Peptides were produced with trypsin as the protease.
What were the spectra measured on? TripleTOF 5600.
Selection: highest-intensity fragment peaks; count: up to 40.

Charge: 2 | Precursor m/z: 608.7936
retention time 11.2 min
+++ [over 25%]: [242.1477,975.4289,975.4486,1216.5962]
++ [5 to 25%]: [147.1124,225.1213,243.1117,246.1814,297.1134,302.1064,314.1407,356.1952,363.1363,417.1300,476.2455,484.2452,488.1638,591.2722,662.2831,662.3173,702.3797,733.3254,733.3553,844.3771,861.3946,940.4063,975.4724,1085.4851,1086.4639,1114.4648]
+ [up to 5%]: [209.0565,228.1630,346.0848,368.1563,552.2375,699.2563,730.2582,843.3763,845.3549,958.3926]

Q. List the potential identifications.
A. IQNQAADDDVK
ID confidence: secure

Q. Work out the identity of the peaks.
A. [(147.11, "y_1"), (225.12, "b_2-NH3"), (242.15, "b_2"), (246.18, "y_2"), (346.08, "int(DDD)"), (356.20, "b_3"), (484.25, "b_4"), (591.27, "y_5"), (733.33, "y_7"), (843.38, "y_8-H2O"), (844.38, "y_8-NH3"), (861.39, "y_8"), (958.39, "y_9-NH3"), (975.43, "y_9"), (1085.49, "y_10-H2O"), (1086.46, "y_10-NH3")]

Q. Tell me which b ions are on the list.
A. b2, b3 and b4.